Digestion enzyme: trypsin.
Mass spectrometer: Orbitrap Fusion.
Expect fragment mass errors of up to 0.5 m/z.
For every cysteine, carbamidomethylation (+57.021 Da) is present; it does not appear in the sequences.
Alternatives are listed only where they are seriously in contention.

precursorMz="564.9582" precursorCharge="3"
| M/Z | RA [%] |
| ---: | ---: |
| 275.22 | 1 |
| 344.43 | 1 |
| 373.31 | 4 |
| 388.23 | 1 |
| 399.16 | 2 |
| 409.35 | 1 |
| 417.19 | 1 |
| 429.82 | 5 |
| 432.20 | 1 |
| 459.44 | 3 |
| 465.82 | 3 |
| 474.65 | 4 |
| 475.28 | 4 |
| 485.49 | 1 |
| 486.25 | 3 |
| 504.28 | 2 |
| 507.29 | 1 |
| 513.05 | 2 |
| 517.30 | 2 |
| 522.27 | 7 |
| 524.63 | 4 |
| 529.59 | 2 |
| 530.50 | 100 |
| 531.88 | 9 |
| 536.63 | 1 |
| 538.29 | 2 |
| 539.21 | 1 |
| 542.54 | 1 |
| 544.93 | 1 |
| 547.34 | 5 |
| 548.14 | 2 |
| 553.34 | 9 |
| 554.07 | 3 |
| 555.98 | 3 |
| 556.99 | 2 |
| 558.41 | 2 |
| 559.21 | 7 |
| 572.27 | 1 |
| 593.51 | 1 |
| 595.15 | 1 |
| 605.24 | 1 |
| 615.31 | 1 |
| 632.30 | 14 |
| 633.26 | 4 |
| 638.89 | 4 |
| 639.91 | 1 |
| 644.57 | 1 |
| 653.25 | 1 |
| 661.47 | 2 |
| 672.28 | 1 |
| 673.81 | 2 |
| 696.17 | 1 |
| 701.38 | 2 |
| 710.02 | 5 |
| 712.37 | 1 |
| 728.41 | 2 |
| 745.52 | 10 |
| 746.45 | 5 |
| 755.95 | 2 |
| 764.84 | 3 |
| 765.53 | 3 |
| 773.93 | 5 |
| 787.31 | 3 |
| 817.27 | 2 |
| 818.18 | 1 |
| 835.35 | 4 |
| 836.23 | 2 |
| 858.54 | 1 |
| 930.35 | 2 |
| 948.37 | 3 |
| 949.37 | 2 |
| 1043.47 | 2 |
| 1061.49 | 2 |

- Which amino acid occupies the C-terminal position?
  K (lysine).

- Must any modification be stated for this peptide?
  Negative.

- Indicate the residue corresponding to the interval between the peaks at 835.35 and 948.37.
  Gap: 113.02 | Match: leucine or isoleucine (L/I) | Residue mass: 113.08

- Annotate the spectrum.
  632.30  y5
745.52  y6 +I
373.31  y6++
429.82  y7++ +L
638.89  y11++
835.35  b8
948.37  b9 +L
1061.49  b10 +I
710.02  b13++ +DEL
773.93  b14++ +Q
728.41  y6-NH3
1043.47  b10-H2O
633.26  y5 M+1
746.45  y6 M+1
836.23  b8 M+1
949.37  b9 M+1

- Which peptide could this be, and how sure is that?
  #1 SDTLSTTELIDELQK	99%

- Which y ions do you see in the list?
  y5, y6, y7 and y11.